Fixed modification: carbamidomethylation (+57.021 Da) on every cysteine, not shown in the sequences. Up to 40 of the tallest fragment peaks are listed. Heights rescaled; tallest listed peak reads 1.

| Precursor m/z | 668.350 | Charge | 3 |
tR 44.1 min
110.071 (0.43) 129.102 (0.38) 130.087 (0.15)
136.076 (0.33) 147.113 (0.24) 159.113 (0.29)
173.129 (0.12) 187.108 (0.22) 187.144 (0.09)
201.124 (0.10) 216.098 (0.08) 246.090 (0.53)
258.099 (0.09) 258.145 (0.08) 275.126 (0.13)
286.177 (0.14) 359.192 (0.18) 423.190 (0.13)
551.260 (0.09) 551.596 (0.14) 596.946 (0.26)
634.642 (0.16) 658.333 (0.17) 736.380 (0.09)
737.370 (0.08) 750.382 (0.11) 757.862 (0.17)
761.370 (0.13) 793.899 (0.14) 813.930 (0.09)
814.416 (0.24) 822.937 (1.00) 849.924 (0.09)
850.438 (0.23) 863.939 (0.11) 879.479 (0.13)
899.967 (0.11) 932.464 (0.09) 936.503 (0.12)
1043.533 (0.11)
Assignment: MNIPFRIGNAKGDEALEK - 90%
Explained intensity: 42%
Bond coverage: 6 of 17
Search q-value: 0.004
Protein match: Phosphoserine aminotransferase (Psat1, Q99K85)
Residues: 301-318
Species: Mus musculus
Observed mass: 2002.028 Da
Stretches of unproven order: P4-N9, A10-K11, G12-E17
Ions assigned: 129.102 -> y1-H2O, 130.087 -> y1-NH3, 147.113 -> y1, 246.090 -> b2, 258.145 -> y2-H2O, 761.370 -> y7, 813.930 -> y15-H2O²⁺, 814.416 -> y15-NH3²⁺, 822.937 -> y15²⁺, 879.479 -> y16²⁺, 936.503 -> y17²⁺, 1043.533 -> b9

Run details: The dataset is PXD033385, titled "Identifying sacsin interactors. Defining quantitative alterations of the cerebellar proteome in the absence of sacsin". The study's record names Homo sapiens and Mus musculus. The sample: strain: C57BL/6; material: cerebellum; genotype: Sacs knockout; extract: whole tissue lysate (8 M urea); method: Orbitrap Exploris 480. Enzyme used for proteolysis: trypsin. Fragmentation was done with HCD.